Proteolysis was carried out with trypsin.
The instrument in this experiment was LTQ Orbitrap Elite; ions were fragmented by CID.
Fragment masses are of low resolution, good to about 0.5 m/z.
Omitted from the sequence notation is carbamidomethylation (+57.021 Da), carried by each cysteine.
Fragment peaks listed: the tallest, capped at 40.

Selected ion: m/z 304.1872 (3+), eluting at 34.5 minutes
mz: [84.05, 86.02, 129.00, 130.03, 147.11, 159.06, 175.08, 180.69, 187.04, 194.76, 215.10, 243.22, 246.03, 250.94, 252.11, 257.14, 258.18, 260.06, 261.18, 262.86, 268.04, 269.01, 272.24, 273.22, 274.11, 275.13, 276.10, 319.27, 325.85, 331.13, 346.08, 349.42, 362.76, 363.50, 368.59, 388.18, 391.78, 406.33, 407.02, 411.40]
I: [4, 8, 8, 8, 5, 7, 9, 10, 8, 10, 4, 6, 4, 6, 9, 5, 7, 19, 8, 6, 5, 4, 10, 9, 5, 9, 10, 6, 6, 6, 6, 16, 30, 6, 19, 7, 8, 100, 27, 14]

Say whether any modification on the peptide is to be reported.
No reportable modification.

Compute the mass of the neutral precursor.
909.540 Da; that is (m/z − 1.00728) times 3.

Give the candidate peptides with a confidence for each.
{"VSSHLVLR": "98%"}

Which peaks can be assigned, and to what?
[(175.08, "y1"), (319.27, "y5^2"), (362.76, "y6^2"), (406.33, "y7^2"), (187.04, "b2"), (368.59, "b7^2"), (159.06, "a2"), (86.02, "L/I immonium")]

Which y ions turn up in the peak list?
y1, y5, y6 and y7.